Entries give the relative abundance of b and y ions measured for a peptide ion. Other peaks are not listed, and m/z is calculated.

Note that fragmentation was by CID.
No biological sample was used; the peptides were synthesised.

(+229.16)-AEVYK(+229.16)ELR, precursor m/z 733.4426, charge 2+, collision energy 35
• mass=288.203, height=569 "y2"
• mass=301.207, height=150 "b1"
• mass=417.246, height=40 "y3"
• mass=430.250, height=430 "b2"
• mass=469.287, height=40 "y5²⁺"
• mass=518.821, height=240 "y6²⁺"
• mass=525.323, height=130 "b5²⁺"
• mass=529.318, height=170 "b3"
• mass=583.343, height=60 "y7²⁺"
• mass=589.845, height=350 "b6²⁺"
• mass=646.387, height=430 "b7²⁺"
• mass=692.382, height=110 "b4"
• mass=774.503, height=120 "y4"
• mass=937.567, height=250 "y5"
• mass=1036.635, height=380 "y6"
• mass=1049.640, height=150 "b5"
• mass=1165.678, height=220 "y7"
• mass=1178.682, height=999 "b6"
• mass=1291.766, height=380 "b7"

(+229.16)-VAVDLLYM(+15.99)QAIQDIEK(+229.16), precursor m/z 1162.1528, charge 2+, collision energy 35
• mass=376.276, height=182 "y1"
• mass=400.276, height=136 "b2"
• mass=499.344, height=182 "b3"
• mass=505.318, height=182 "y2"
• mass=614.371, height=999 "b4"
• mass=618.402, height=500 "y3"
• mass=727.455, height=545 "b5"
• mass=733.429, height=227 "y4"
• mass=840.539, height=863 "b6"
• mass=861.488, height=363 "y5"
• mass=974.572, height=363 "y6"
• mass=1003.603, height=636 "b7"
• mass=1045.609, height=409 "y7"
• mass=1173.668, height=182 "y8"
• mass=1278.697, height=182 "b9"
• mass=1320.703, height=272 "y9"
• mass=1349.734, height=227 "b10"
• mass=1462.818, height=227 "b11"
• mass=1483.766, height=363 "y10"
• mass=1590.876, height=91 "b12"
• mass=1596.850, height=136 "y11"
• mass=1705.903, height=227 "b13"
• mass=1709.935, height=272 "y12"
• mass=1818.987, height=91 "b14"
• mass=1824.961, height=91 "y13"
• mass=1948.030, height=91 "b15"
• mass=1995.067, height=45 "y15"

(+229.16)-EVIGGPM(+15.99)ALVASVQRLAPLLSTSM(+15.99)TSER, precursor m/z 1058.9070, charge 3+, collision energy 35
• mass=458.281, height=250 "b2"
• mass=571.365, height=250 "b3"
• mass=1027.472, height=250 "y9"
• mass=1031.552, height=999 "y19²⁺"
• mass=1302.678, height=500 "y25²⁺"
• mass=1359.220, height=500 "y26²⁺"
• mass=1408.754, height=250 "y27²⁺"

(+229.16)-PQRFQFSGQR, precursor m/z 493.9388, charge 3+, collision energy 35
• mass=175.119, height=180 "y1"
• mass=224.119, height=20 "y4²⁺"
• mass=297.653, height=60 "y5²⁺"
• mass=303.178, height=20 "y2"
• mass=306.195, height=220 "b3²⁺"
• mass=327.223, height=40 "b1"
• mass=360.199, height=160 "y3"
• mass=361.683, height=40 "y6²⁺"
• mass=379.729, height=60 "b4²⁺"
• mass=435.217, height=100 "y7²⁺"
• mass=443.758, height=400 "b5²⁺"
• mass=447.231, height=460 "y4"
• mass=455.282, height=240 "b2"
• mass=513.267, height=80 "y8²⁺"
• mass=517.293, height=140 "b6²⁺"
• mass=560.809, height=280 "b7²⁺"
• mass=577.297, height=80 "y9²⁺"
• mass=589.319, height=579 "b8²⁺"
• mass=594.299, height=859 "y5"
• mass=611.383, height=40 "b3"
• mass=653.349, height=999 "b9²⁺"
• mass=722.358, height=120 "y6"
• mass=758.451, height=20 "b4"
• mass=869.426, height=240 "y7"
• mass=886.510, height=20 "b5"
• mass=1177.632, height=20 "b8"

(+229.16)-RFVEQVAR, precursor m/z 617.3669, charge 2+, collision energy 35
• mass=175.119, height=80 "y1"
• mass=246.156, height=40 "y2"
• mass=345.224, height=100 "y3"
• mass=381.229, height=60 "b4²⁺"
• mass=386.271, height=280 "b1"
• mass=473.283, height=999 "y4"
• mass=494.793, height=290 "b6²⁺"
• mass=530.311, height=689 "b7²⁺"
• mass=533.340, height=70 "b2"
• mass=602.326, height=100 "y5"
• mass=632.408, height=100 "b3"
• mass=701.394, height=120 "y6"
• mass=761.451, height=769 "b4"
• mass=848.462, height=669 "y7"
• mass=889.509, height=90 "b5"
• mass=988.578, height=150 "b6"
• mass=1059.615, height=689 "b7"

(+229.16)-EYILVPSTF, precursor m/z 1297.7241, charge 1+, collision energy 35
• mass=522.276, height=260 "b2"
• mass=635.360, height=509 "b3"
• mass=748.444, height=999 "b4"
• mass=847.513, height=470 "b5"
• mass=944.565, height=20 "b6"
• mass=1031.597, height=40 "b7"
• mass=1132.645, height=80 "b8"

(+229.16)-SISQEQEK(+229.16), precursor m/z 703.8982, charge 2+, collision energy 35
• mass=317.202, height=340 "b1"
• mass=376.276, height=699 "y1"
• mass=381.713, height=10 "y4²⁺"
• mass=430.286, height=320 "b2"
• mass=445.743, height=20 "y5²⁺"
• mass=489.259, height=40 "y6²⁺"
• mass=505.318, height=210 "y2"
• mass=517.318, height=200 "b3"
• mass=545.801, height=60 "y7²⁺"
• mass=633.377, height=689 "y3"
• mass=645.377, height=270 "b4"
• mass=762.419, height=470 "y4"
• mass=774.419, height=599 "b5"
• mass=890.478, height=240 "y5"
• mass=902.478, height=330 "b6"
• mass=977.510, height=999 "y6"
• mass=1031.521, height=809 "b7"
• mass=1090.594, height=420 "y7"

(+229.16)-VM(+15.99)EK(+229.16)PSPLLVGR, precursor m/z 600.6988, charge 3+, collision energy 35
• mass=175.119, height=59 "y1"
• mass=232.140, height=35 "y2"
• mass=327.719, height=59 "y6²⁺"
• mass=329.239, height=259 "b1"
• mass=331.209, height=59 "y3"
• mass=371.235, height=12 "y7²⁺"
• mass=419.761, height=35 "y8²⁺"
• mass=444.293, height=106 "y4"
• mass=476.274, height=71 "b2"
• mass=481.791, height=729 "b4²⁺"
• mass=530.317, height=106 "b5²⁺"
• mass=557.377, height=317 "y5"
• mass=573.833, height=787 "b6²⁺"
• mass=605.317, height=59 "b3"
• mass=622.360, height=47 "b7²⁺"
• mass=654.430, height=729 "y6"
• mass=662.911, height=317 "y10²⁺"
• mass=678.902, height=646 "b8²⁺"
• mass=735.444, height=999 "b9²⁺"
• mass=736.429, height=717 "y11²⁺"
• mass=741.462, height=118 "y7"
• mass=784.978, height=529 "b10²⁺"
• mass=813.489, height=823 "b11²⁺"
• mass=838.515, height=893 "y8"
• mass=962.575, height=24 "b4"

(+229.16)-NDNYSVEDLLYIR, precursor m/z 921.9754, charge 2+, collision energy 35
• mass=344.213, height=60 "b1"
• mass=451.266, height=40 "y3"
• mass=459.240, height=290 "b2"
• mass=461.256, height=20 "y7²⁺"
• mass=564.350, height=30 "y4"
• mass=573.283, height=90 "b3"
• mass=677.434, height=999 "y5"
• mass=736.346, height=130 "b4"
• mass=792.461, height=150 "y6"
• mass=823.378, height=110 "b5"
• mass=921.504, height=10 "y7"
• mass=1020.572, height=50 "y8"
• mass=1051.489, height=140 "b7"
• mass=1107.604, height=150 "y9"
• mass=1166.516, height=779 "b8"
• mass=1270.668, height=100 "y10"
• mass=1279.600, height=90 "b9"
• mass=1384.711, height=390 "y11"
• mass=1392.684, height=120 "b10"
• mass=1499.738, height=70 "y12"
• mass=1555.748, height=80 "b11"
• mass=1668.832, height=80 "b12"

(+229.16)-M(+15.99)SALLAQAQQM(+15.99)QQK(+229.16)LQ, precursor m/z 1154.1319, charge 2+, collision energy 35
• mass=377.206, height=20 "b1"
• mass=464.238, height=20 "b2"
• mass=535.275, height=70 "b3"
• mass=617.418, height=90 "y3"
• mass=648.359, height=130 "b4"
• mass=745.477, height=60 "y4"
• mass=761.443, height=190 "b5"
• mass=832.480, height=150 "b6"
• mass=873.536, height=70 "y5"
• mass=886.998, height=10 "y13²⁺"
• mass=922.517, height=10 "y14²⁺"
• mass=960.539, height=320 "b7"
• mass=1020.571, height=90 "y6"
• mass=1024.555, height=380 "b14²⁺"
• mass=1031.576, height=150 "b8"
• mass=1081.097, height=999 "b15²⁺"
• mass=1159.634, height=40 "b9"
• mass=1276.688, height=120 "y8"
• mass=1287.693, height=80 "b10"
• mass=1347.725, height=170 "y9"
• mass=1434.728, height=40 "b11"
• mass=1475.784, height=160 "y10"
• mass=1546.821, height=220 "y11"
• mass=1562.787, height=40 "b12"
• mass=1659.905, height=80 "y12"
• mass=1690.845, height=30 "b13"
• mass=1772.989, height=30 "y13"
• mass=1931.058, height=20 "y15"

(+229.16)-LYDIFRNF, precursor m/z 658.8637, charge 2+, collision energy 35
• mass=280.129, height=10 "y2"
• mass=343.254, height=100 "b1"
• mass=436.230, height=20 "y3"
• mass=487.740, height=20 "y7²⁺"
• mass=506.318, height=60 "b2"
• mass=519.303, height=290 "b6²⁺"
• mass=576.324, height=100 "b7²⁺"
• mass=583.299, height=40 "y4"
• mass=621.345, height=999 "b3"
• mass=696.383, height=789 "y5"
• mass=734.429, height=200 "b4"
• mass=811.410, height=60 "y6"
• mass=881.497, height=120 "b5"
• mass=974.473, height=160 "y7"